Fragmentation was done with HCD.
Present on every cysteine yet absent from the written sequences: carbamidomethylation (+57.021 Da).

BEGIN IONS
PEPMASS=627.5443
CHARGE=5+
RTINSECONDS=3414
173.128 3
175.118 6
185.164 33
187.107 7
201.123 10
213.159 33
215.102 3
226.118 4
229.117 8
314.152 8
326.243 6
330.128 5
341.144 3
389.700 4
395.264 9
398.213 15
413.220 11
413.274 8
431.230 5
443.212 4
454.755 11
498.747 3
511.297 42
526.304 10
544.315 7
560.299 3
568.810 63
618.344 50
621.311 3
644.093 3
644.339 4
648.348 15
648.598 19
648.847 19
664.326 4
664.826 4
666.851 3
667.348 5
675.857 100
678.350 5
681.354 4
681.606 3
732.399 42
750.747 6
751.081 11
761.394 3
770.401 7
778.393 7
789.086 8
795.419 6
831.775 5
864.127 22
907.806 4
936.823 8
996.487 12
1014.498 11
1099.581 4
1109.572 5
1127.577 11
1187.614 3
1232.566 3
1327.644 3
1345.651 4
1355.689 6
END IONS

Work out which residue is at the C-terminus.
Arginine [R].

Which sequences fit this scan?
IVISMPQDFRPVSSIIDVDILPETHRR
Est. probability: 99%

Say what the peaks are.
int(IS-CO)	173.128
y1	175.118
a2	185.164
int(VS)	187.107
int(IS)	201.123
b2	213.159
int(DV)	215.102
int(PQ)	226.118
int(ID)	229.117
b3	326.243
int(DVD)	330.128
int(PQD)	341.144
y6-NH3²⁺	389.700
b4-H2O	395.264
y6²⁺	398.213
b4	413.274
int(VISM)	431.230
int(IDVD)	443.212
y7²⁺	454.755
y8²⁺	511.297
b5	544.315
y9-NH3²⁺	560.299
y9²⁺	568.810
y10²⁺	618.344
int(PETHR)	621.311
y11-H2O²⁺	666.851
y11-NH3²⁺	667.348
y11²⁺	675.857
y12²⁺	732.399
y19³⁺	750.747
y19³⁺+i	751.081
b14-H2O²⁺	770.401
y6-NH3	778.393
y20³⁺	789.086
y6	795.419
y21³⁺	831.775
y22³⁺	864.127
y23³⁺	907.806
y24³⁺	936.823
b9-NH3	1014.498
b10	1187.614

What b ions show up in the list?
b2, b3, b4, b5 and b10.

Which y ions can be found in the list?
y1, y6, y7, y8, y9, y10, y11, y12, y19, y20, y21, y22, y23 and y24.